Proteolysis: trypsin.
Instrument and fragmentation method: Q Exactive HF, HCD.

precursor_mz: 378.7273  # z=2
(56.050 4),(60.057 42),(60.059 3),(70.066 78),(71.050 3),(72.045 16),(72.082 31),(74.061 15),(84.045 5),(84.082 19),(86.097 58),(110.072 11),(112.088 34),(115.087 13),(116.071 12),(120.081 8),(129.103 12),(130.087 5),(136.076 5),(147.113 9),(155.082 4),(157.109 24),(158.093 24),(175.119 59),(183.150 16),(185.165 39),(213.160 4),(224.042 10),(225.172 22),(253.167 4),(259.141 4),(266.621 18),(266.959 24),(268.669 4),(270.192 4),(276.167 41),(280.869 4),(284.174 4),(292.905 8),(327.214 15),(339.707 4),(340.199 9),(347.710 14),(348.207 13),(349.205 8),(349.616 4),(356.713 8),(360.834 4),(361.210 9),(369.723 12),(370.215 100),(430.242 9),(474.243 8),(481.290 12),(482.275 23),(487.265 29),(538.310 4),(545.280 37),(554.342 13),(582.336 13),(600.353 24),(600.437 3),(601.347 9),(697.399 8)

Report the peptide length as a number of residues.
7 amino acid residues.

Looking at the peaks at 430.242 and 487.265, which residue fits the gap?
A difference of 57.023 is observed; it matches glycine (G), residue mass 57.021.

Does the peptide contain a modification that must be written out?
No, none to report.

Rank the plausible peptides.
RLGPGTR
Reliability: near certain

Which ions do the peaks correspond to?
175.119 y1+; 276.167 y2+; 430.242 y4+; 487.265 y5+; 600.353 y6+; 270.192 b2+; 327.214 b3+; 481.290 b5+; 582.336 b6+; 157.109 y1-H2O+; 158.093 y1-NH3+; 259.141 y2-NH3+; 253.167 b2-NH3+; 554.342 a6+; 369.723 parent-H2O++; 370.215 parent-NH3++; 155.082 internal-GP; 70.066 imm P; 74.061 imm T; 86.097 imm L/I; 112.088 imm R-NH3

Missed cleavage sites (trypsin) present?
Yes, 1: after R1.

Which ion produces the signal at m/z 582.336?
Ion b6+ is the peak at m/z 582.336: the first 6 residues (RLGPGT), charge 1+.